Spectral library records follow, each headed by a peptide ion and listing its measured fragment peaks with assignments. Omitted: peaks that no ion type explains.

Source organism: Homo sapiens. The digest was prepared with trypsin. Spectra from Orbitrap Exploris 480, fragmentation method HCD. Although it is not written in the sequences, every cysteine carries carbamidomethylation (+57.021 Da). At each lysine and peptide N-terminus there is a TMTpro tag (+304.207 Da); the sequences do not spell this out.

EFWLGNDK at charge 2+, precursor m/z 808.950
120.08 / 346 = immonium F
159.09 / 169 = immonium W
305.21 / 723 = tag ion
406.26 / 276 = a1
434.26 / 588 = b1
451.32 / 999 = y1
553.33 / 118 = a2
581.32 / 442 = b2
680.39 / 133 = y3
737.41 / 552 = y4
739.41 / 249 = a3
767.40 / 526 = b3
850.49 / 354 = y5
880.49 / 330 = b4
937.50 / 79 = b5
1036.57 / 191 = y6
1051.55 / 80 = b6
1166.57 / 229 = b7
1183.64 / 153 = y7
How sure: almost certain

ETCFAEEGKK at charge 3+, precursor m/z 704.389
120.08 / 400 = immonium F
305.21 / 999 = tag ion
406.26 / 429 = a1
434.26 / 294 = b1
451.32 / 647 = y1
535.34 / 137 = y4²⁺
695.34 / 177 = b3
814.40 / 177 = a4
839.46 / 150 = y9²⁺
842.40 / 159 = b4
913.44 / 175 = b5
940.64 / 139 = y3
1042.48 / 244 = b6
1171.52 / 179 = b7
1198.73 / 145 = y5
How sure: almost certain

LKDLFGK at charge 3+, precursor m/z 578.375
120.08 / 517 = immonium F
305.21 / 999 = tag ion
418.30 / 239 = b1
451.32 / 596 = y1
483.32 / 434 = b3²⁺
508.34 / 250 = y2
539.86 / 201 = b4²⁺
655.41 / 179 = y3
768.49 / 137 = y4
883.52 / 153 = y5
How sure: almost certain